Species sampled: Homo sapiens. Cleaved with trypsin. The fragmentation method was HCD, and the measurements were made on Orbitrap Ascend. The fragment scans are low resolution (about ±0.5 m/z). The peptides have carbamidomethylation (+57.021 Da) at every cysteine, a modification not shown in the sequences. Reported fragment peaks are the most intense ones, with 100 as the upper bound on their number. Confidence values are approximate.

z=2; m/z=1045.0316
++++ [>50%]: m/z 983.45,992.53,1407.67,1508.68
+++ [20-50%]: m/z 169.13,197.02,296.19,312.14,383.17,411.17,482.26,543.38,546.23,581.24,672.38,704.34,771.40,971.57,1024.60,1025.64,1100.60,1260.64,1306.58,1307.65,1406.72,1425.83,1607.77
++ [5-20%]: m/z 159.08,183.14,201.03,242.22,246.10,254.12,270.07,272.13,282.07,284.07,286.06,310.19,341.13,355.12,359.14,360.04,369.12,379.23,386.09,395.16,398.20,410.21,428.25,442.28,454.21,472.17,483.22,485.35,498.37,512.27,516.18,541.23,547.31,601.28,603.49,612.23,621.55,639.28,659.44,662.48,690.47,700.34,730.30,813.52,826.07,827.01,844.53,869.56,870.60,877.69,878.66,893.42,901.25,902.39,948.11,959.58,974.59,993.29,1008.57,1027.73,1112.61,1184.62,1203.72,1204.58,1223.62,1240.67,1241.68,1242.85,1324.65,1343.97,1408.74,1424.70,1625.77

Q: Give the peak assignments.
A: 442.28: y4, 543.38: y5 +T, 672.38: y6 +E, 771.40: y7 +V, 870.60: y8 +V, 971.57: y9 +T, 1100.60: y10 +E, 1260.64: y11 +C, 1407.67: y12 +F, 704.34: y12²⁺, 1508.68: y13 +T, 1607.77: y14 +V, 286.06: b3 +VAD, 383.17: b4 +P, 482.26: b5 +V, 581.24: b6 +V, 454.21: a5, 355.12: y3 or a4, 483.22: b5 isotope, 1408.74: y12 isotope

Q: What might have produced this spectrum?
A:
* VADPVVTFCETVVETSSLK[Label:13C(6)15N(2)] (0.99)

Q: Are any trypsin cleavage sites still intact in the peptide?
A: Missed sites: 0.

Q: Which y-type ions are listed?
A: y4, y5, y6, y7, y8, y9, y10, y11, y12, y13 and y14.

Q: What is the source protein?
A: 116 kDa U5 small nuclear ribonucleoprotein component (EFTUD2, Q15029), residues 655 to 673.